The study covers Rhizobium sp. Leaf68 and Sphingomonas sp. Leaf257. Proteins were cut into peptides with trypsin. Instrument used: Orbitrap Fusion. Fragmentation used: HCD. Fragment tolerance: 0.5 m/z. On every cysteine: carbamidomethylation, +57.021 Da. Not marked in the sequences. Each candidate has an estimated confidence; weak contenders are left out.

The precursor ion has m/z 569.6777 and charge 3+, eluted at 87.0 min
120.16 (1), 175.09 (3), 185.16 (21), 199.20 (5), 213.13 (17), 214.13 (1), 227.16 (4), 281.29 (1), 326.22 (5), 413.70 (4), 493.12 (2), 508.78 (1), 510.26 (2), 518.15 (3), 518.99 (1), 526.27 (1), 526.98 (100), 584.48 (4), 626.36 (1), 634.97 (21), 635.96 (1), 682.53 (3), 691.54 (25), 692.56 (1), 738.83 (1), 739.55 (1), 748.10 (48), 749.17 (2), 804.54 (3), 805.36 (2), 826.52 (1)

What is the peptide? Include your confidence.
  VLLLTDPESIVPVRR 99%

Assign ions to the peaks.
175.09 y(1) | 185.16 a(2) | 213.13 b(2) | 326.22 b(3) | 413.70 y(7)++ | 526.98 y(9)++ | 584.48 y(10)++ | 634.97 y(11)++ | 682.53 y(12)-H2O++ | 691.54 y(12)++ | 748.10 y(13)++ | 804.54 y(14)++ | 826.52 y(7)

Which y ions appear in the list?
y1, y7, y9, y10, y11, y12, y13 and y14.